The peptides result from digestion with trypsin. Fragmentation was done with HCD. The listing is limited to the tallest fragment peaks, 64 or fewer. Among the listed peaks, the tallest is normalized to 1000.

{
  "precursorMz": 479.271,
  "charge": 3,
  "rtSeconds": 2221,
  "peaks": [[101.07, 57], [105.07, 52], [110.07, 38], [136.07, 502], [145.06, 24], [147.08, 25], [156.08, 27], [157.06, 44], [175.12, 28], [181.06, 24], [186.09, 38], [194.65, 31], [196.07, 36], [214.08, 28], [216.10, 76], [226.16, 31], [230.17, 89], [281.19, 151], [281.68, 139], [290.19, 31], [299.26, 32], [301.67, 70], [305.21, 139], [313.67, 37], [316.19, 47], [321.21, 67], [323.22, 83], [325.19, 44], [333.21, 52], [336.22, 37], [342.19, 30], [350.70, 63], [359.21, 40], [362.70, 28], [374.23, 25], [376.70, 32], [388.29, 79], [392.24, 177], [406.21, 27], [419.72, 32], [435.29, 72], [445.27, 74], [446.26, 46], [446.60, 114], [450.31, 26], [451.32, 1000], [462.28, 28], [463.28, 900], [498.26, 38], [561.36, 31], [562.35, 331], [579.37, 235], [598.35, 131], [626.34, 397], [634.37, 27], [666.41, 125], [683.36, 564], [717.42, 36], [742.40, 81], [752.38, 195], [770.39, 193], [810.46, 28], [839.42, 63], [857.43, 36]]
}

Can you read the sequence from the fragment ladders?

From precursor m/z 479.271 and charge 3+, the neutral mass comes to 1434.791 Da.

The y series goes from the C-terminus, and its starting value is water plus a proton (19.018):
y1 451.32: +432.30 = K(+304.21)
y2 579.37: +128.05 = Q
y3 666.41: +87.04 = S
y5 810.46: +144.05 = a gap that fits G + S (order open)
Subtracting the last y ion from MH+: 625.34 = a stretch of undetermined residues

b ions read from the N-terminal end; the starting point is a proton (1.007):
b1 392.24: +391.23 = S with the terminal +304.21
b2 463.28: +71.04 = A
b3 626.34: +163.06 = Y
b4 683.36: +57.02 = G
b5 770.39: +87.03 = S
b6 857.43: +87.04 = S
Final b -> MH+ less water: 560.36 = a gap that fits K(+304.21) + Q (order open)

Match = (tmtpro)-SAYGSSQK(tmtpro), mass (calc.) = 1434.796 Da.

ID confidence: firm, 99%
Explained peaks: 101.07: imm(Q), 136.07: imm(Y), 145.06: internal-GS, 216.10: internal-SQ, 226.16: y1(2+), 281.68: y2-NH3(2+), 290.19: y2(2+), 305.21: whole tag, 325.19: y3-NH3(2+), 392.24: b1, 435.29: a2, 445.27: b2-H2O, 451.32: y1, 463.28: b2, 561.36: y2-H2O, 562.35: y2-NH3, 579.37: y2, 598.35: a3, 626.34: b3, 666.41: y3, 683.36: b4, 742.40: a5, 752.38: b5-H2O, 770.39: b5, 810.46: y5, 839.42: b6-H2O, 857.43: b6